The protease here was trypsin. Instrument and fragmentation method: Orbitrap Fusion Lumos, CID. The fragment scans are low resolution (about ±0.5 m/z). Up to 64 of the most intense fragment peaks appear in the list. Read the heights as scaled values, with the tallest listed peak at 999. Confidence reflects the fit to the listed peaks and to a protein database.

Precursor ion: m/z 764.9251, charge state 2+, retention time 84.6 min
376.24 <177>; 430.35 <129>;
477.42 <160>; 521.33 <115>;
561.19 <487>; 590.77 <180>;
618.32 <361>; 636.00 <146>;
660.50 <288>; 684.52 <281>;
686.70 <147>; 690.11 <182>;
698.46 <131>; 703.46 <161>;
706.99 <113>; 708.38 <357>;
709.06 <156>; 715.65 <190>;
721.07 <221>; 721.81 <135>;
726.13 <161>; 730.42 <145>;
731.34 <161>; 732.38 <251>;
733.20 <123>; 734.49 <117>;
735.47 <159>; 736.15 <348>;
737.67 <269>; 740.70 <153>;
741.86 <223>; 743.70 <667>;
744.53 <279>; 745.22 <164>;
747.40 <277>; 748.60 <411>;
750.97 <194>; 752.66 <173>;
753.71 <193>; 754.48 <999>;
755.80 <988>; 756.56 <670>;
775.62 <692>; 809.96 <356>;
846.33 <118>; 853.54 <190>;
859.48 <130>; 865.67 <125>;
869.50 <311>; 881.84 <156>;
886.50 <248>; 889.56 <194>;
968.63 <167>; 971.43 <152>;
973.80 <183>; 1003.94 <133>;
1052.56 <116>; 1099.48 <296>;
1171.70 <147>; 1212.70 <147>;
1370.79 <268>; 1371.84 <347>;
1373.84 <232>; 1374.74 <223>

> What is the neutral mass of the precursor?
Using (m/z − 1.00728) × 2, the mass is 1527.836 Da.

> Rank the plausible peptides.
[TMT6plex]-SLMVDNYTK[TMT6plex] (prob. 99%)

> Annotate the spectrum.
376.24 (y1) | 430.35 (b2) | 477.42 (y2) | 561.19 (b3) | 660.50 (b4) | 754.48 (y4) | 755.80 (p-H2O 2+) | 775.62 (b5) | 869.50 (y5) | 889.56 (b6) | 968.63 (y6) | 1052.56 (b7) | 1099.48 (y7) | 1212.70 (y8)

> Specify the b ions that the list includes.
b2, b3, b4, b5, b6 and b7.

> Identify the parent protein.
Isoform 4 of Microtubule-associated protein 4 (MAP4, P27816-4), residues 83 to 91.